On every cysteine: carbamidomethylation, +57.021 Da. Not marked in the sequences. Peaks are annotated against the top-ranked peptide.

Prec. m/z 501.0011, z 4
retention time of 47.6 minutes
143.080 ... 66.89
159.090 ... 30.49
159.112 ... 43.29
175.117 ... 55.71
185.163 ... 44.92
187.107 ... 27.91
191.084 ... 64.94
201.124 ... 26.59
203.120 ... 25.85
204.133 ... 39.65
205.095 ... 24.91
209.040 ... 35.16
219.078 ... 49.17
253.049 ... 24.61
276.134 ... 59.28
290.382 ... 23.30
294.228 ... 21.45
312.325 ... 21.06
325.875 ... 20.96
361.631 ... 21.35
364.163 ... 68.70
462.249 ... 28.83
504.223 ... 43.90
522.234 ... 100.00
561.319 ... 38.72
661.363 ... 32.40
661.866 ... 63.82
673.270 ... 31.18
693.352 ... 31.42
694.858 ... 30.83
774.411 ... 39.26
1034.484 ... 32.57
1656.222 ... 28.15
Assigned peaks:
159.112: a2+
187.107: b2+
204.133: y2+
364.163: y3+
504.223: y5-H2O+
522.234: y5+
1034.484: y10+
Interpretation: VSMVGHDLKLDNGIGTCGK
Match confidence: 90%
Modifications: only the fixed ones
Molecular formula: C83H141N25O28S2
Theoretical neutral mass: 1999.9819 Da
Error: -3.3 ppm
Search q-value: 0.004
From protein: Putative peptidase (tldD, A0A0K2GAC9)
Protein positions: 450-468
Taxon: Nitrospira moscoviensis
Residues whose order the peaks leave open: V1-S2, M3-K9, L10-I14, G15-T16, G18-K19

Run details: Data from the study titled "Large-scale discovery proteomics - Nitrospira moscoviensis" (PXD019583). Derived from Nitrospira moscoviensis. The digestion used trypsin. The mass spectrometer was Q Exactive.